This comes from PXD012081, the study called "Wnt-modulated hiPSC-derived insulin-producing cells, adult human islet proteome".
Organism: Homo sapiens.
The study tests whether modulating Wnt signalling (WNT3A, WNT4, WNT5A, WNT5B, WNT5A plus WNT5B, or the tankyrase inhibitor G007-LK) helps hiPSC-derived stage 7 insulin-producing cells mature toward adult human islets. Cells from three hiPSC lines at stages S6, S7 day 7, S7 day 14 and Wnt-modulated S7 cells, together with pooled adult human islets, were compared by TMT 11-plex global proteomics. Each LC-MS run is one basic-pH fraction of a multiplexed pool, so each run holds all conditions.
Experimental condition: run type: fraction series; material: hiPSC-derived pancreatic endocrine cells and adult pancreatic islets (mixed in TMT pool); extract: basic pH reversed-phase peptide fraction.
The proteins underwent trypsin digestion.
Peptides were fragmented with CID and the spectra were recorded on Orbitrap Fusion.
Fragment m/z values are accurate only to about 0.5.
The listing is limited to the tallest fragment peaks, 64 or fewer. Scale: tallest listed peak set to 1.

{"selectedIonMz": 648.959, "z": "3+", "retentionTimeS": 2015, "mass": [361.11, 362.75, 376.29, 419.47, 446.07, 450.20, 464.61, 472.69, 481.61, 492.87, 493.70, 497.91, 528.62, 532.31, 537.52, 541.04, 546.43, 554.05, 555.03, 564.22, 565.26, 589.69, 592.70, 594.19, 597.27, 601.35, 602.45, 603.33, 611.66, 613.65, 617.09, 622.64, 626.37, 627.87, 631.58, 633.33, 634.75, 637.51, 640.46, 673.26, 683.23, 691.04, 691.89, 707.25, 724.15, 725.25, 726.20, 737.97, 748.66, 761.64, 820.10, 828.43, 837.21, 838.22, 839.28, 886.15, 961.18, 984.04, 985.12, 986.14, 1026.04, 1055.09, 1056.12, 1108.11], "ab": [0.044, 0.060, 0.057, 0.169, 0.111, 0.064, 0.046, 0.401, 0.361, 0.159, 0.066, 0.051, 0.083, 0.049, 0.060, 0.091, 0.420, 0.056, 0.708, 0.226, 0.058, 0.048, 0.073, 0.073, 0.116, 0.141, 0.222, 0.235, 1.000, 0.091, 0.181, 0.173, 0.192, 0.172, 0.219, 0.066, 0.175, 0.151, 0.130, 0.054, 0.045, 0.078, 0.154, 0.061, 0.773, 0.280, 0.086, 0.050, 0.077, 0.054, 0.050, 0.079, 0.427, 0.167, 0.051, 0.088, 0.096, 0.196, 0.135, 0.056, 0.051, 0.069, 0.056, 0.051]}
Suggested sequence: NK[TMT6plex]EC[Carbamidomethyl]EAFIC[Carbamidomethyl]NC[Carbamidomethyl]DR (confidence 99%)
Formula: C75[13C]4H126N23[15N]O27S3 | Calculated mass: 1943.8491 Da | Backbone bonds with an ion: 10 of 12 | Precursor neutral mass: 1943.855 Da
Peak assignments: y_3 450.20, y_4 564.22, y_5 724.15, y_5²⁺ 362.75, y_6 837.21, y_6²⁺ 419.47, y_7²⁺ 492.87, y_8²⁺ 528.62, y_9²⁺ 592.70, b_3 601.35, b_5²⁺ 446.07, b_6²⁺ 481.61, b_7²⁺ 555.03, b_8²⁺ 611.66, b_11²⁺ 828.43, b_12²⁺ 886.15, y_5-NH3 707.25, b_8-H2O²⁺ 602.45, y_4 isotope 565.26, y_5 isotope 725.25, y_6 isotope 838.22